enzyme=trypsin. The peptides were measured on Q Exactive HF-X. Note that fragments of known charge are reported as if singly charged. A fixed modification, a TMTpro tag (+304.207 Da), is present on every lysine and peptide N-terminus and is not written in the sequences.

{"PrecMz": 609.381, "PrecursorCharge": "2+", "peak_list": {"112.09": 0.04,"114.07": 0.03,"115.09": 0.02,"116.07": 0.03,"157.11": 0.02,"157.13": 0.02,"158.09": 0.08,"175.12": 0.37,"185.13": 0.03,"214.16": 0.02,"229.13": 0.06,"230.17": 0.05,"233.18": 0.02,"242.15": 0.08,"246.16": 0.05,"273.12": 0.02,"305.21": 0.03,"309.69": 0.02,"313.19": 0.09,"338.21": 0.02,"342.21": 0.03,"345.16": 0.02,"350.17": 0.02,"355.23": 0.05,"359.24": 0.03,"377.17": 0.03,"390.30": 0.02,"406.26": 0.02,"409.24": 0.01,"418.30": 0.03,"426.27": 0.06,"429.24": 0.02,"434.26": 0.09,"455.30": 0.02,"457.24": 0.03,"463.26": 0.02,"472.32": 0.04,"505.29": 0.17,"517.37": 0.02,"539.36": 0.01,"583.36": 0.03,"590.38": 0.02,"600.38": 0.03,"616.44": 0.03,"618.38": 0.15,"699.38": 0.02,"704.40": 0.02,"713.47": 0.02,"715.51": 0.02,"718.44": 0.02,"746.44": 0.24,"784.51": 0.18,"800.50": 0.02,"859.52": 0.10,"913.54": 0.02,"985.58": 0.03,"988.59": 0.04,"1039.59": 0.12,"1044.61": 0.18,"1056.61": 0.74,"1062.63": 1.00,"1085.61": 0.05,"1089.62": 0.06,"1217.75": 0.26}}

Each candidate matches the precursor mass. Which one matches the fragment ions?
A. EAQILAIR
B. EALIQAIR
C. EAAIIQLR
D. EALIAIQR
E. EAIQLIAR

Option E: EAIQLIAR.

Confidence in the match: very strong
Peak identities: 175.12 (y1 +R); 246.16 (y2 +A); 359.24 (y3 +I); 472.32 (y4 +L); 600.38 (y5 +Q); 713.47 (y6 +I); 784.51 (y7 +A); 434.26 (b1 +E); 505.29 (b2 +A); 618.38 (b3 +I); 746.44 (b4 +Q); 859.52 (b5 +L); 157.11 (y1-H2O); 158.09 (y1-NH3); 229.13 (y2-NH3); 342.21 (y3-NH3); 455.30 (y4-NH3); 583.36 (y5-NH3); 406.26 (a1); 590.38 (a3); 718.44 (a4); 1217.75 (precursor); 313.19 (internal AIQ); 355.23 (internal IQL); 426.27 (internal AIQL); 112.09 (immonium R-NH3); 305.21 (tag ion)